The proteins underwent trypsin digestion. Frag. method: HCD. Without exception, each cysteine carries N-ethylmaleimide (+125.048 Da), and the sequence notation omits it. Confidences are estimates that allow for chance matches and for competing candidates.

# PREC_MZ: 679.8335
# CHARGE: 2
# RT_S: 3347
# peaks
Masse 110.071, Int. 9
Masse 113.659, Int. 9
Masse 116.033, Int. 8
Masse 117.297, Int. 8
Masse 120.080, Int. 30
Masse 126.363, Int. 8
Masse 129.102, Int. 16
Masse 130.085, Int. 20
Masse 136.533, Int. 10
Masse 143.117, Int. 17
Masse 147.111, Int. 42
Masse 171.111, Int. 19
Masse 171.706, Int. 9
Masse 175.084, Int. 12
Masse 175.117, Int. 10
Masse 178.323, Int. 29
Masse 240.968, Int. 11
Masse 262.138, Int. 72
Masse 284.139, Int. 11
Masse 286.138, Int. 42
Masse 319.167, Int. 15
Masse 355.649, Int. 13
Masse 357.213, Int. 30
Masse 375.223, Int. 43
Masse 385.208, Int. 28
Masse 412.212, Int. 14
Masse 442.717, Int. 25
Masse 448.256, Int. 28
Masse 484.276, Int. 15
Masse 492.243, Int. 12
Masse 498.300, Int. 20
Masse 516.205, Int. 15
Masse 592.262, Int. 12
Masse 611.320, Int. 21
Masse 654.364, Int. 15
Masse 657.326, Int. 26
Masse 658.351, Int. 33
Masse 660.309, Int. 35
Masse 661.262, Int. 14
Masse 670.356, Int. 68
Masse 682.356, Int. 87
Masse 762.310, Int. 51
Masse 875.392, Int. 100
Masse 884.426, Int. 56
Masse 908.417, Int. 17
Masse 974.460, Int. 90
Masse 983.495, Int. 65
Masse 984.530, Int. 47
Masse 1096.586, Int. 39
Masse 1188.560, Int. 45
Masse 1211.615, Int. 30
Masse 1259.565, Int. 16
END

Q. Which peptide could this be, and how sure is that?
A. VADVVITCEER (secure)

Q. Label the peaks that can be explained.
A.
- 143.12: a2
- 171.11: b2
- 175.12: y1
- 286.14: b3
- 357.21: a4
- 385.21: b4
- 484.28: b5
- 661.26: y4
- 762.31: y5
- 875.39: y6
- 974.46: y7
- 1188.56: y9

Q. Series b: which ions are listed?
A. b2, b3, b4 and b5.

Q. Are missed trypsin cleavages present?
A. No.

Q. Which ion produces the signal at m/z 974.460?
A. The m/z 974.460 peak is y7, meaning the last 7 residues (VITCEER), charge 1+.

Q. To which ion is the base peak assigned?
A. Ion: y6. m/z: 875.392. Corresponds to the last 6 residues (ITCEER), charge 1+.